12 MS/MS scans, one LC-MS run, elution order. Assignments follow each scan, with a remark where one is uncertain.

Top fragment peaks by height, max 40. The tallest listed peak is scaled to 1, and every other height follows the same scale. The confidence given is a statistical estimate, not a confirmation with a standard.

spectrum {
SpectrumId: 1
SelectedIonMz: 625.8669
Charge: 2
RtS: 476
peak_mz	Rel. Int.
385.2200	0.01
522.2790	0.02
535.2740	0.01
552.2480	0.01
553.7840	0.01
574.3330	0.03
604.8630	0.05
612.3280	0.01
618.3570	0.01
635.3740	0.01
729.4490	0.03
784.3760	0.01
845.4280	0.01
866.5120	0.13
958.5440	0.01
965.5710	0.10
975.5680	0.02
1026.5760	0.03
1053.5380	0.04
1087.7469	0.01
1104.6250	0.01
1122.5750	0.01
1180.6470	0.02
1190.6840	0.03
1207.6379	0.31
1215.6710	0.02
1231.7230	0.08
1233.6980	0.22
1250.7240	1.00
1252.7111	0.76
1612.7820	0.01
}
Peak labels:
729.4490 y6
866.5120 y7
965.5710 y8
385.2200 b3
522.2790 b4
635.3740 b5
975.5680 b8
1104.6250 b9
958.5440 b8-NH3
1250.7240 p
Sequence: (carb)-NKVHIINLEK (long shot); alternatively NK(carb)VHIINLEK (long shot)
Positional isomers that this scan does not fully resolve.

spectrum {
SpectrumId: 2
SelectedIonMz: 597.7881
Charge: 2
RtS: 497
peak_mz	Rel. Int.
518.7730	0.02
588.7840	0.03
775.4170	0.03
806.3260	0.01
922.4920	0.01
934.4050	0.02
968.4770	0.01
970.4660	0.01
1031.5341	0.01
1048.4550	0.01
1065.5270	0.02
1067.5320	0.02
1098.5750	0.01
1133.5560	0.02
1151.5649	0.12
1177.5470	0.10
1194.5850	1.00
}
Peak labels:
775.4170 y6
922.4920 y7
518.7730 y8²⁺
806.3260 b6
1048.4550 b8
588.7840 p-H2O²⁺
Sequence: (carb)-DNFKEELEK (long shot)

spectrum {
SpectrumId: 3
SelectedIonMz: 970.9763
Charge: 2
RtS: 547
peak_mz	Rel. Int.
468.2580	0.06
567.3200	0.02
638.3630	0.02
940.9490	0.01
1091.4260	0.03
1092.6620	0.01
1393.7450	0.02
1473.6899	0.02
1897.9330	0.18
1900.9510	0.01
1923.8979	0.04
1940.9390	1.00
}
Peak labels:
468.2580 y4
567.3200 y5
638.3630 y6
1092.6620 y10
1393.7450 y13
1091.4260 b10
1473.6899 b14
1940.9390 p
Sequence: MTDEAGEDAK(carb)LVAVPHSK (long shot)

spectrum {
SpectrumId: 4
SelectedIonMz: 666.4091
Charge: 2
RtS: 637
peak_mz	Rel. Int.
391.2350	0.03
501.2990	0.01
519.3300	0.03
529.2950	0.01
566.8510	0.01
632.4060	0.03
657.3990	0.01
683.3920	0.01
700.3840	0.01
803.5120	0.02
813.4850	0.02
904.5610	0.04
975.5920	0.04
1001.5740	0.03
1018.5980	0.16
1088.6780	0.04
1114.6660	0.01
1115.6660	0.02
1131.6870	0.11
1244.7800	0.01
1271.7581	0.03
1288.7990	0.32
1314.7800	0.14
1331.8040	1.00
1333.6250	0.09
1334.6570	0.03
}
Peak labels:
391.2350 y3
519.3300 y4
632.4060 y5
803.5120 y6
904.5610 y7
1018.5980 y8
1131.6870 y9
1244.7800 y10
529.2950 b5
813.4850 b7
1001.5740 y8-NH3
501.2990 y8-NH3²⁺
1114.6660 y9-NH3
657.3990 p-H2O²⁺
1331.8040 p
Sequence: SLINTK(carb)IKPFK (very likely)
Stretches of unproven order: P9-K11

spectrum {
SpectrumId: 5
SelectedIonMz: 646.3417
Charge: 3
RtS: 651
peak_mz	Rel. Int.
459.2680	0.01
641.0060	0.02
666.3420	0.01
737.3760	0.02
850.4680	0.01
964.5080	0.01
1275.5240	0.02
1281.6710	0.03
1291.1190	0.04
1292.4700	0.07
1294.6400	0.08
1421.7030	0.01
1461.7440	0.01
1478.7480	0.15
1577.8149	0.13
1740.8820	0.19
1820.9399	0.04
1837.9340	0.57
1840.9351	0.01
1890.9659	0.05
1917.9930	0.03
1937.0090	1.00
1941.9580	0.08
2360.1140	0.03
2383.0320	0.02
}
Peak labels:
666.3420 y5
737.3760 y6
850.4680 y7
964.5080 y8
1478.7480 y13
1577.8149 y14
1740.8820 y15
1837.9340 y16
1937.0090 p
Sequence: VPYVGVDKDNLAEFS(fo)KK (likely); alternatively VPYVGVDKDNLAEFSK(fo)K (long shot)
Positional isomers that this scan does not fully resolve.

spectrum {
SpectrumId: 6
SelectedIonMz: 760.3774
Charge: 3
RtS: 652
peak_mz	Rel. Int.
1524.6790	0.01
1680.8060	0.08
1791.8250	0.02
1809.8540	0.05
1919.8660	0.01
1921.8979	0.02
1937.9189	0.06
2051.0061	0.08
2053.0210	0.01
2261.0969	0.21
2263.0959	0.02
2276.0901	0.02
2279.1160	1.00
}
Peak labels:
1680.8060 y14
1809.8540 y15
1937.9189 y16
2051.0061 y17
1791.8250 y15-H2O
1919.8660 y16-H2O
2279.1160 p
Sequence: EVLQEPDNHHVSAEDLYKR (toss-up)

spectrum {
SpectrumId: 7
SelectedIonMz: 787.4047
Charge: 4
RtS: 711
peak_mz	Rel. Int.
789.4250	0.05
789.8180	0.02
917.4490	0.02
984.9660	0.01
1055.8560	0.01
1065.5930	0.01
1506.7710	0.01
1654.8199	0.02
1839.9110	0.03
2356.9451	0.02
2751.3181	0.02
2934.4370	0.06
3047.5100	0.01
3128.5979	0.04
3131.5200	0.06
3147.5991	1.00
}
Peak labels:
1506.7710 y12
1839.9110 y14
984.9660 y15²⁺
2934.4370 y24
3047.5100 y25
Sequence: VLGKPQT(fo)DPTLEWFLSHC(cam)HIHKYPSK (long shot); alternatively VLGKPQTDPT(fo)LEWFLSHC(cam)HIHKYPSK (long shot); alternatively VLGK(fo)PQTDPTLEWFLSHC(cam)HIHKYPSK (long shot)
Positional isomers that this scan does not fully resolve.

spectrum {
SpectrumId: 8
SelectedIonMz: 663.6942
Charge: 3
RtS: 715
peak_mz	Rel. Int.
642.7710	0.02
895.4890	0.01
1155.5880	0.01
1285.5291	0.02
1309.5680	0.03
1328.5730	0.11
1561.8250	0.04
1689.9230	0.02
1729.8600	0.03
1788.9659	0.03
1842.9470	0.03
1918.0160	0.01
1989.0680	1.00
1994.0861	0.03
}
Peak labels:
1561.8250 y13
1689.9230 y14
1788.9659 y15
1918.0160 y16
1729.8600 b15
1842.9470 b16
Sequence: AEVKFEGDT(fo)LVNRIELK (long shot)

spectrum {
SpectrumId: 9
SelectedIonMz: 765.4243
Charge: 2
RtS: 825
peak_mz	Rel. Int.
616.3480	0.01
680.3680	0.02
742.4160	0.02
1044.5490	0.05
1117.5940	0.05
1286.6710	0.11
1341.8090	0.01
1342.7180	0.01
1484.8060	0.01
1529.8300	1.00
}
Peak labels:
1117.5940 y10
680.3680 y12²⁺
1286.6710 b12
1342.7180 y12-NH3
1529.8300 p
Sequence: AVEIGS(fo)FLLGRDPK (long shot)

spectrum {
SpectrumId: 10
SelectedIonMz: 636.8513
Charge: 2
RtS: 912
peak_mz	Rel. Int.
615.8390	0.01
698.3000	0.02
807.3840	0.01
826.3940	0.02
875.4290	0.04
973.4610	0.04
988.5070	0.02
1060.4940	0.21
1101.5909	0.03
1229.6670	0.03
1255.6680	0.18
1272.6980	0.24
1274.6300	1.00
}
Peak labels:
875.4290 y8
988.5070 y9
1101.5909 y10
1272.6980 p
Sequence: K(carb)LIDDAVAWAK (long shot); alternatively (carb)-KLIDDAVAWAK (long shot)
Positional isomers that this scan does not fully resolve.

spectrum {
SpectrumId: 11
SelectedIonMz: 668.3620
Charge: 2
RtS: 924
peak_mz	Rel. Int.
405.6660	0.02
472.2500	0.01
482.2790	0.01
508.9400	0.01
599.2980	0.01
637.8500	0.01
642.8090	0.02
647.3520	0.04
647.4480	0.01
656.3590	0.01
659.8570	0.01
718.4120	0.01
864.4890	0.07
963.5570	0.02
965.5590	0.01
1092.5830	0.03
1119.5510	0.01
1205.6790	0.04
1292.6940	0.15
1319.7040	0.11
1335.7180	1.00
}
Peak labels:
864.4890 y7
963.5570 y8
482.2790 y8²⁺
1092.5830 y9
1205.6790 y10
659.8570 p-NH3²⁺
1335.7180 p
Sequence: (carb)-SLEVFEKLEAK (toss-up)

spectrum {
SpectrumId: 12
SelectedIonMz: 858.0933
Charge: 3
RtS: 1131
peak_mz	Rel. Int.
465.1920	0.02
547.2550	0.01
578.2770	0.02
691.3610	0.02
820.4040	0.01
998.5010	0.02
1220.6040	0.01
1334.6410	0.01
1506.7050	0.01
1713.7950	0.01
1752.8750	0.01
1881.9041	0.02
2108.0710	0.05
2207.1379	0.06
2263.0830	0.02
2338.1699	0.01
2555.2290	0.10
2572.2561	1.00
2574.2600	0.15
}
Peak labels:
547.2550 y9²⁺
1334.6410 y12
1506.7050 y14
1752.8750 y16
1881.9041 y17
2108.0710 y19
2207.1379 y20
2338.1699 y21
465.1920 b4
578.2770 b5
691.3610 b6
820.4040 b7
2263.0830 b21
1220.6040 b11-H2O
2572.2561 p
Sequence: D(-h2o)HMVLLEFVTAAGITHGMDELYK (toss-up)

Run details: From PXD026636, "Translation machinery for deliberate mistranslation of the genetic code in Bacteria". Taxonomy: Escherichia coli. The study examines whether an unusual prolyl-tRNA synthetase isoform (ProRSx) and its tRNA (tRNAProA), found mainly in plant-pathogenic Streptomyces, let cells read GCU alanine codons as proline. A GFP-mCherry reporter protein was purified from Escherichia coli and analysed by mass spectrometry to detect Ala→Pro substitutions. Sample conditions: material: affinity-purified GFP-mCherry reporter protein; extract: trypsin and chymotrypsin digest. Digestion: trypsin. Run on timsTOF Pro.